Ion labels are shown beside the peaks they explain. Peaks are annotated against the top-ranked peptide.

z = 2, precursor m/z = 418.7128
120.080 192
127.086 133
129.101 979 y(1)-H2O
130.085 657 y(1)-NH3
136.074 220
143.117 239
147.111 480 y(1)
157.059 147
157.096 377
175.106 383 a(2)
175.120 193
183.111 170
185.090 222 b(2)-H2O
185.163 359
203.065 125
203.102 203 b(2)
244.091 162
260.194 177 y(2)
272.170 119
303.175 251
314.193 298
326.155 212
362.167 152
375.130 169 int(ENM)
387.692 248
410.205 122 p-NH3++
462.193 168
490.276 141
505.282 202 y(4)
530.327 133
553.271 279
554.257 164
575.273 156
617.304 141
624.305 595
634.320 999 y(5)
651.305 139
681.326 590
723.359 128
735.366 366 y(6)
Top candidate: TTENMLK (95%)
Mods: none
Elemental formula: C34H61N9O13S
Calculated mass: 835.4110 Da
Precursor error: +0.1 ppm
Cleavages seen: 5 of 6
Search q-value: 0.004
Measured neutral mass: 835.411 Da

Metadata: Proteins were digested with trypsin. Instrument: Orbitrap Exploris 480; fragmentation: HCD.